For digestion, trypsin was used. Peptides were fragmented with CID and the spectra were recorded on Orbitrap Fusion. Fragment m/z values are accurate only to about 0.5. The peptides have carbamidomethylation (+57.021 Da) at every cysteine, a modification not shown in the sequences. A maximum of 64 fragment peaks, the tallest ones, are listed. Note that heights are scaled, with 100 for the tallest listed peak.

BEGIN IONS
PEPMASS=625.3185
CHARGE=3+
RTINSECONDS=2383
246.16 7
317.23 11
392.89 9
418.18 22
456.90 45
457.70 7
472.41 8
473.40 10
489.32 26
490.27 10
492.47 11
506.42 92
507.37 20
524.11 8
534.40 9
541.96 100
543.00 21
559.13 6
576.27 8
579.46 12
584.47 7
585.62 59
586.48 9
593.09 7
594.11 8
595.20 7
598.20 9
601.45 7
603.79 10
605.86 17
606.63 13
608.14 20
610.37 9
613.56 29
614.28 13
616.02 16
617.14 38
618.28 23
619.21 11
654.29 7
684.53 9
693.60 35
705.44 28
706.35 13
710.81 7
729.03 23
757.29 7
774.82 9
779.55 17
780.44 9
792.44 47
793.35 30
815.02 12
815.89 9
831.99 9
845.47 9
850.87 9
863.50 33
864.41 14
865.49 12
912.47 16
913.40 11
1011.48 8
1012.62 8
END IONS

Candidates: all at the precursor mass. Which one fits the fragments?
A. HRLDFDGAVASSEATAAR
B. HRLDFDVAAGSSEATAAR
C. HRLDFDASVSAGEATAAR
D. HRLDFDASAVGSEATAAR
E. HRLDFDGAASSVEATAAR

The answer is A, HRLDFDGAVASSEATAAR. The b and y ions that match come to 20 for A, 15 for B, 11 for C, 14 for D and 15 for E.

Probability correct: 99%
Annotated peaks:
y2 246.16
y3 317.23
y4 418.18
y5 489.32
y7 705.44
y8 792.44
y9 863.50
b6++ 392.89
b8 912.47
b8++ 456.90
b9 1011.48
b9++ 506.42
b10++ 541.96
b11++ 585.62
b13++ 693.60
b14++ 729.03
b15++ 779.55
b16++ 815.02
y9-H2O 845.47
b11-H2O++ 576.27
b13-H2O++ 684.53
y5 13C 490.27
y7 13C 706.35
y8 13C 793.35
y9 13C 864.41
b8 13C 913.40